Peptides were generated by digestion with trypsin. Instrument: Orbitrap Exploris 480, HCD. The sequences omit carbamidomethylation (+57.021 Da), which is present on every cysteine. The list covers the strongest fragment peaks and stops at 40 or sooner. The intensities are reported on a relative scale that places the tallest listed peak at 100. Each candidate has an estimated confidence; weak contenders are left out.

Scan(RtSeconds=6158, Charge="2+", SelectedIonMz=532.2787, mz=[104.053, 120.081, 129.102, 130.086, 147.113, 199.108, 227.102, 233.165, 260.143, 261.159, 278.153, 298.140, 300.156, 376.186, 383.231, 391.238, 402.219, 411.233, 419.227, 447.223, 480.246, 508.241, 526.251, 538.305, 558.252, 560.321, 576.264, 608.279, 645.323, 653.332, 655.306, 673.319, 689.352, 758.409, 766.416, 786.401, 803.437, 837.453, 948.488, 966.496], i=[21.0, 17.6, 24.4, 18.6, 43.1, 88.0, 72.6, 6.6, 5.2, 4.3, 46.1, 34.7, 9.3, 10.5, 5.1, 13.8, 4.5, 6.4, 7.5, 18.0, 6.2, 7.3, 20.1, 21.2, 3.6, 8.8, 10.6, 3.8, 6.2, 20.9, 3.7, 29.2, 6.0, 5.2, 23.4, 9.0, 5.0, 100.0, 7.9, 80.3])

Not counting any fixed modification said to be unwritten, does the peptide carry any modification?
None.

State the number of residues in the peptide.
9 residues.

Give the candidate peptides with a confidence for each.
PEALDFIMK
ID confidence: almost certain
Alternatives: none close

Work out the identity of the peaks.
104.053 (immonium M), 120.081 (immonium F), 129.102 (y1-H2O), 130.086 (y1-NH3), 147.113 (y1), 199.108 (a2), 227.102 (b2), 233.165 (int(FI-CO)), 260.143 (y2-H2O), 261.159 (int(FI)), 278.153 (y2), 298.140 (b3), 300.156 (int(ALD)), 376.186 (int(LDF)), 391.238 (y3), 419.227 (y7^2+), 447.223 (int(ALDF)), 508.241 (b5-H2O), 526.251 (b5), 538.305 (y4), 645.323 (a6), 653.332 (y5), 655.306 (b6-H2O), 673.319 (b6), 758.409 (a7), 766.416 (y6), 786.401 (b7), 837.453 (y7), 948.488 (y8-H2O), 966.496 (y8)

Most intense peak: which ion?
The peak at m/z 837.453 is y7: the last 7 residues (ALDFIMK), charge 1+.

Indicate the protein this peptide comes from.
Enolase (eno, Q1MH36, Rhizobium johnstonii), residues 215 to 223 (shared; other genes: 1).